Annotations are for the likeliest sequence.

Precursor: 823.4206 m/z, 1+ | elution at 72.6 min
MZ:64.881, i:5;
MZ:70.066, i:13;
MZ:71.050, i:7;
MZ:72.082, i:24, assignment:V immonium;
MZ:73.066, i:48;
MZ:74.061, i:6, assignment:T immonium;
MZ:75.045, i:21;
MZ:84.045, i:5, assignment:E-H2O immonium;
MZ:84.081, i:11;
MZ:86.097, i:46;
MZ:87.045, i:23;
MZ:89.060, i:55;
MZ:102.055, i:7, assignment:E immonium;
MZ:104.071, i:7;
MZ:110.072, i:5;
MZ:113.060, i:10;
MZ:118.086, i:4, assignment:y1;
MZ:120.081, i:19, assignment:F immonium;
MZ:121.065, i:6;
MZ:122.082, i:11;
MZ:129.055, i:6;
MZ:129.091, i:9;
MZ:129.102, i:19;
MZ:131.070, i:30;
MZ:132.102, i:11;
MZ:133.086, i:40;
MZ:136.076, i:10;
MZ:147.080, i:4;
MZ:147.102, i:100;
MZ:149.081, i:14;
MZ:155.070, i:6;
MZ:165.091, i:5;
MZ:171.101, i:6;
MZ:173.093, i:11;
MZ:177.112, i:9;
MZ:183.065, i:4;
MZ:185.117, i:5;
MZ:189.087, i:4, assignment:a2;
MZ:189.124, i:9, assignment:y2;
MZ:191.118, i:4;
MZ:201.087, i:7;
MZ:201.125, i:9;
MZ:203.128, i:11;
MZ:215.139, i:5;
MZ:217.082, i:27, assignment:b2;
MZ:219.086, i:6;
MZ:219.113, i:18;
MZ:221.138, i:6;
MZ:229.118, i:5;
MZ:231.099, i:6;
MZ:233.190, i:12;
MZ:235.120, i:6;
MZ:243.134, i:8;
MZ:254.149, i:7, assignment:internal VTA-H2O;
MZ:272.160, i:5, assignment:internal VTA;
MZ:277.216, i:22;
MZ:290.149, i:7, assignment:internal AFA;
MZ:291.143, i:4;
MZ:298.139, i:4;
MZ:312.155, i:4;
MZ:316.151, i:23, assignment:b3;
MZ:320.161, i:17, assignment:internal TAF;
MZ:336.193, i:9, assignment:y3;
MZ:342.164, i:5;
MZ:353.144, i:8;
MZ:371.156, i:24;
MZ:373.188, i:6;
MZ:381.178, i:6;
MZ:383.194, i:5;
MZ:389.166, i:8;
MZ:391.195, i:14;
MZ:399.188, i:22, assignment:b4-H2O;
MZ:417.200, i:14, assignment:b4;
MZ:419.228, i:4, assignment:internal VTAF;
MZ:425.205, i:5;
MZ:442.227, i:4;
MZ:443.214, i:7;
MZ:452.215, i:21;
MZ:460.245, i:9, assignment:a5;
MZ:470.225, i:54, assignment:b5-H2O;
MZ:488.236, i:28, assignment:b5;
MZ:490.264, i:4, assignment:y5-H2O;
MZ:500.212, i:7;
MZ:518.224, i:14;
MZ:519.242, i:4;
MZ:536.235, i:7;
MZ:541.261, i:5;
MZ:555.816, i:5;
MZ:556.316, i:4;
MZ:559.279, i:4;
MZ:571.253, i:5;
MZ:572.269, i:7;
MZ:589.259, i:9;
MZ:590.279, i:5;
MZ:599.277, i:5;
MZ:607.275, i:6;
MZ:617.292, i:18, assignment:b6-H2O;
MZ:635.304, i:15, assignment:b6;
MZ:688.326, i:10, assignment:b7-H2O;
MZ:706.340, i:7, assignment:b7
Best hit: SEVTAFAV
Confidence: almost certain
Other candidates: none
Chemical formula: C37H58N8O13 | Error: +1.2 ppm | Explained intensity: 29% | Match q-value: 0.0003 | From protein: Adenosine kinase (ADK, P55263) | Position in protein: 294-301 | Residues the ladder does not order: S1-E2

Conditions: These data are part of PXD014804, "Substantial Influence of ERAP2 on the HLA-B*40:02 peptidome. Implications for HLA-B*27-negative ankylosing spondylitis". Sample species: Homo sapiens. No protease step here; the peptides were measured undigested. MS instrument: Q Exactive | fragmentation: HCD.